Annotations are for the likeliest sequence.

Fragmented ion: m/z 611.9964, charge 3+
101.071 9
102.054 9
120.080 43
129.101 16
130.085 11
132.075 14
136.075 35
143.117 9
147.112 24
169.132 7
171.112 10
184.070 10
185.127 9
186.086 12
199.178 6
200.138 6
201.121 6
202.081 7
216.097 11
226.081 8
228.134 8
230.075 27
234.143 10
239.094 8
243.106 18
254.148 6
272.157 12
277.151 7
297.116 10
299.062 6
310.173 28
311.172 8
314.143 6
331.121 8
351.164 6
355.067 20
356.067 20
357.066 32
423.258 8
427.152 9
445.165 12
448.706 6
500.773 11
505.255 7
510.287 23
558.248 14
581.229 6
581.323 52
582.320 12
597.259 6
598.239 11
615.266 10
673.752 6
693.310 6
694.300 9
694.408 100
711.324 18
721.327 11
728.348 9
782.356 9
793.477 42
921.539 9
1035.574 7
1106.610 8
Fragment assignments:
101.07  Imm-Q
129.10  y1-H2O
130.09  y1-NH3
136.08  Imm-Y
143.12  int(LG-CO)
147.11  y1
171.11  int(LG)
185.13  int(LA)
186.09  int(AN)
200.14  int(NL-CO)
201.12  int(SL)
202.08  a2
216.10  int(TN)
228.13  int(NL)
230.08  b2
243.11  int(NQ)
254.15  int(IAS-H2O)
272.16  int(IAS)
277.15  int(LY)
310.17  y2
314.14  int(ANQ)
331.12  b3
423.26  y3
427.15  b4-H2O
445.17  b4
510.29  y4
558.25  b5
581.32  y5
597.26  b6-H2O
598.24  b6-NH3
615.27  b6
694.41  y6
711.32  b7-NH3
728.35  b7
782.36  b8-NH3
793.48  y7
921.54  y8
1035.57  y9
1106.61  y10
Match: NDTNLGLANQVIASLYK
Probability: 0.99
Alternative assignments: none found
Error: +2.3 ppm
Matched intensity: 69%
Backbone bonds with an ion: 15 of 16
Precursor neutral mass: 1832.967 Da

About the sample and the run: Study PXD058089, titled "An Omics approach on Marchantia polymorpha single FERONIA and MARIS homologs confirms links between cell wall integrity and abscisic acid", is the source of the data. In terms of species, the sample is from Marchantia polymorpha. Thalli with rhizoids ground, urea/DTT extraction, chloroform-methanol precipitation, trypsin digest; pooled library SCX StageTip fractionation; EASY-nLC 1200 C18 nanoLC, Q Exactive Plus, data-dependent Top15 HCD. Sample conditions: run type: fraction series; material: thallus with rhizoids; pooled conditions: Tak-1, Tak-2, Mpfer-1, Mpmri-1; extract: strong cation exchange fractionation; fraction: SCX fraction 6. Cleavage enzyme: trypsin. Fragmentation was carried out by HCD, with Q Exactive Plus as the instrument.